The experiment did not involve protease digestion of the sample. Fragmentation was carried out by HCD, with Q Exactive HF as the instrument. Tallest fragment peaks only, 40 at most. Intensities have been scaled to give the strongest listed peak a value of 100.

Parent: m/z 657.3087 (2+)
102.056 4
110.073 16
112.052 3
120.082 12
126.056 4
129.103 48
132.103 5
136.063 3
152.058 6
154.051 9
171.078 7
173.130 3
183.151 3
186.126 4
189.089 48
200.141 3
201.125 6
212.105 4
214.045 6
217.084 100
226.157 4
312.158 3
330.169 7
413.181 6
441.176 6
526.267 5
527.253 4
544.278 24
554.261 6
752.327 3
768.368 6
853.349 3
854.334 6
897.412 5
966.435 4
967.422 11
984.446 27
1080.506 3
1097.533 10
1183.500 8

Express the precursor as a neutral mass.
Using (m/z − 1.00728) × 2, the mass is 1312.603 Da.

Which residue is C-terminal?
The residue is leucine or isoleucine (L/I).

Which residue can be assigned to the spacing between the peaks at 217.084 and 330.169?
The spacing comes out at 113.085. That corresponds to leucine or isoleucine (L/I), residue mass 113.084.

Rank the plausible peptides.
SEISESHPNSNL - secure, 99%

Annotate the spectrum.
217.084 = b2 | 189.089 = a2 | 984.446 = y9 | 544.278 = y5 | 110.073 = imm H | 967.422 = y9-NH3 | 1097.533 = y10 | 330.169 = b3 | 768.368 = y7 | 201.125 = internal-IS | 441.176 = internal-SESH | 413.181 = internal-PNSN | 132.103 = y1 | 526.267 = y5-H2O | 897.412 = y8 | 102.056 = imm E | 966.435 = y9-H2O | 527.253 = y5-NH3 | 212.105 = internal-PN | 173.130 = internal-IS-CO | 752.327 = b7-H2O | 312.158 = b3-H2O | 1080.506 = y10-NH3

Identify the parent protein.
AP-2 complex subunit beta (AP2B1, P63010), residues 185 to 196.

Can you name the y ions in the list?
y1, y5, y7, y8, y9 and y10.

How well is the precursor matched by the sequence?
Against the calculated m/z of 657.3020, the error is +10.1 ppm.

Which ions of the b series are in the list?
b2 and b3.